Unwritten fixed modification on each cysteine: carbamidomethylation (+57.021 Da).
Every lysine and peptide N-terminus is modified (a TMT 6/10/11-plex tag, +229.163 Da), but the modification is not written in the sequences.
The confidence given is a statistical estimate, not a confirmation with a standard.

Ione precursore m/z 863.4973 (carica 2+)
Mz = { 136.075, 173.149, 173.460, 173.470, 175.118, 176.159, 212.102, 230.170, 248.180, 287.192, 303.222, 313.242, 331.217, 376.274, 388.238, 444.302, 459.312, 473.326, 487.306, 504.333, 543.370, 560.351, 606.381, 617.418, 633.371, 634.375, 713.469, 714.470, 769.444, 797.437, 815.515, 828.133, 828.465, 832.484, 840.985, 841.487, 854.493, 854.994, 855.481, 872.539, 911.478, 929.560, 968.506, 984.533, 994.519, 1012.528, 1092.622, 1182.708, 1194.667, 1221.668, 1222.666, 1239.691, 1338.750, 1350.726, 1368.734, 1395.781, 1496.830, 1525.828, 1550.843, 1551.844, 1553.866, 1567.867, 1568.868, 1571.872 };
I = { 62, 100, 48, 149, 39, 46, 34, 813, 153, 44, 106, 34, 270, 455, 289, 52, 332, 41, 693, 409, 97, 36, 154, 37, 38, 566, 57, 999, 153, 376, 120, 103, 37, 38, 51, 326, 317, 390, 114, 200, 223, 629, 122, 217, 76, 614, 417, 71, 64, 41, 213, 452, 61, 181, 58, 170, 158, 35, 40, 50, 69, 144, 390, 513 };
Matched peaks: 376.274 (y1 +K), 504.333 (y2 +Q), 617.418 (y3 +I), 714.470 (y4 +P), 815.515 (y5 +T), 872.539 (y6 +G), 929.560 (y7 +G), 1092.622 (y8 +Y), 1239.691 (y9 +F), 1338.750 (y10 +V), 1395.781 (y11 +G), 331.217 (b1 +T), 388.238 (b2 +G), 487.306 (b3 +V), 634.375 (b4 +F), 797.437 (b5 +Y), 911.478 (b7 +GG), 1012.528 (b8 +T), 1222.666 (b10 +PI), 1350.726 (b11 +Q), 994.519 (b8-H2O), 303.222 (a1), 459.312 (a3), 606.381 (a4), 769.444 (a5), 984.533 (a8), 1194.667 (a10), 854.493 (prec-H2O^2), 136.075 (immonium Y), 230.170 (tag ion), 854.994 (prec-H2O^2 M+1)
Possible sequences: {"TGVFYGGTPIQK": "very strong, 99%"}
PTMs: only the fixed ones
Elemental formula: C75[13C]8H130N16[15N]2O21
Theoretical neutral mass: 1724.9867 Da
Error: -3.9 ppm
From protein: ATP-dependent RNA helicase SUB2 (CTHT_0012740, G0S189)
Location: 150-161
Order not shown by the fragments: none

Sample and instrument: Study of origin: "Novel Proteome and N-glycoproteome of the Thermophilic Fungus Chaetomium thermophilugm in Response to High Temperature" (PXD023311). Taxonomy: Thermochaetoides thermophila. The proteins had been digested by trypsin. Instrument: Q Exactive Plus, HCD.